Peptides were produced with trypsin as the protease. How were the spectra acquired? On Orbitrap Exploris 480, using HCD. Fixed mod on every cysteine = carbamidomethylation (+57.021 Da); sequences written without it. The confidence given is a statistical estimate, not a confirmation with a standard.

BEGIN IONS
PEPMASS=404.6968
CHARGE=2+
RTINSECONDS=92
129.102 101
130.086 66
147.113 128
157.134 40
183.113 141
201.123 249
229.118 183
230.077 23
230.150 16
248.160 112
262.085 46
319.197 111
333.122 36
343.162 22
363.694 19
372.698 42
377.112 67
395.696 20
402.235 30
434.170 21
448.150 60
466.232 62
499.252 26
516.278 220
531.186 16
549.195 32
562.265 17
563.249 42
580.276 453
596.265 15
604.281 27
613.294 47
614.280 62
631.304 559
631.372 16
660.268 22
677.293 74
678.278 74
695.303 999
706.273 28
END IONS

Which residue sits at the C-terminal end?
K (lysine).

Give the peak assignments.
129.10 (y1-H2O), 130.09 (y1-NH3), 147.11 (y1), 201.12 (a2), 229.12 (b2), 230.08 (int(DN)), 230.15 (y2-H2O), 248.16 (y2), 262.09 (int(NM[+15.9949])), 319.20 (y3), 333.12 (int(NM[+15.9949]A)), 343.16 (b3), 372.70 (precursor-CH4SO++), 377.11 (int(DNM[+15.9949])), 395.70 (precursor-H2O++), 402.24 (y4-CH4SO), 434.17 (int(NM[+15.9949]AT)), 448.15 (int(DNM[+15.9949]A)), 466.23 (y4), 516.28 (y5-CH4SO), 562.27 (y5-H2O), 563.25 (y5-NH3), 580.28 (y5), 631.30 (y6-CH4SO), 677.29 (y6-H2O), 678.28 (y6-NH3), 695.30 (y6)

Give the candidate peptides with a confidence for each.
1. LDNM[+15.9949]ATK [high, 99%]

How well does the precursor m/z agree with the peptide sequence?
Calculated m/z 404.6971 implies an error of -0.8 ppm.